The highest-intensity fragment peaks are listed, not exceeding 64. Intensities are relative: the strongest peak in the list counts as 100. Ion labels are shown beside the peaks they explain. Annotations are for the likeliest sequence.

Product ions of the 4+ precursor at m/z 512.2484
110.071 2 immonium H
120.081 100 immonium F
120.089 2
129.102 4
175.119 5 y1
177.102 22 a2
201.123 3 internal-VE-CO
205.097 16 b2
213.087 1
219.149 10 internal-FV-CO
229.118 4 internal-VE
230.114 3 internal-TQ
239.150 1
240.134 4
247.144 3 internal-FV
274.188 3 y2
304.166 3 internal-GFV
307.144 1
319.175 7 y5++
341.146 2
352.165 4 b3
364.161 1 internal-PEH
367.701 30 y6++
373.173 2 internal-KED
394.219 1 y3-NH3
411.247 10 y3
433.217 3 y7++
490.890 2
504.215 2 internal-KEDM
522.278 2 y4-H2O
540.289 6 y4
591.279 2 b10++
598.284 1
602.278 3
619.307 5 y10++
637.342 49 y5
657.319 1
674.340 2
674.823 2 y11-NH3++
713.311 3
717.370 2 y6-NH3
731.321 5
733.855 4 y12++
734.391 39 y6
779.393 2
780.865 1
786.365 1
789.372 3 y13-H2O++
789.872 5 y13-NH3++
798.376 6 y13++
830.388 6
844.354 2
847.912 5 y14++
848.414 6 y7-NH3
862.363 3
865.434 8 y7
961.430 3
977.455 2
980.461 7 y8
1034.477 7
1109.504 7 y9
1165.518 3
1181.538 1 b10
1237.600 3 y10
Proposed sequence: FGFVETQKEDMPPEHVR (prob. 99%)
Elemental formula: C91H136N24O28S
Theoretical neutral mass: 2044.9677 Da
Intensity explained: 86%
Cleavages seen: 14 of 16
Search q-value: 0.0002
Order not shown by the fragments: F1-G2, T6-Q7

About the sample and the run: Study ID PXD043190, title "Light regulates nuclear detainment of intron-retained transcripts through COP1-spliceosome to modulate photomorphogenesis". The biological material was derived from Arabidopsis thaliana. Conditions of this sample: genotype: DCS3 overexpression (HA tag); treatment: immunoprecipitation bait DCS3 (HA tag). Enzyme used for proteolysis: trypsin. The fragmentation method was HCD, and the measurements were made on Orbitrap Fusion.